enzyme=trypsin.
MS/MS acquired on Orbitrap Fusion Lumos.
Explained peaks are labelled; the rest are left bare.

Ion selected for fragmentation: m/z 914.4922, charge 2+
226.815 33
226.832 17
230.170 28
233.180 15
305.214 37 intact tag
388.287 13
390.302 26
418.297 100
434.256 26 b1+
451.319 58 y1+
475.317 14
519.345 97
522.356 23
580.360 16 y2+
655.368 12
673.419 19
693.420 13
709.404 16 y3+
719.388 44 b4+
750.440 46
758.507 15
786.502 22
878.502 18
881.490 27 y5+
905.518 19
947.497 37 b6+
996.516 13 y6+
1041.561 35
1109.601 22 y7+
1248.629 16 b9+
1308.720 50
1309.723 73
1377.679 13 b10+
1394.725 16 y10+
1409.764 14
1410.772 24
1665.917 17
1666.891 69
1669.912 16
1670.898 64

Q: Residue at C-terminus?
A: Lysine, written K.

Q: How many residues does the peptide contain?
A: Residues: 11.

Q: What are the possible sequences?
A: [TMTpro]-EGLDLDTAEEK[TMTpro], very strong, 99%
Probable co-eluting peptide: [TMTpro]-LTPGIYQGGNAK[TMTpro] (2+, m/z 914.03): b2+ 519.345, y2+ 522.356, b4+ 673.419, y4+ 693.420, y5+ 750.440, b5+ 786.502, y6+ 878.502, y7+ 1041.561, y10+ 1308.720, y11+ 1409.764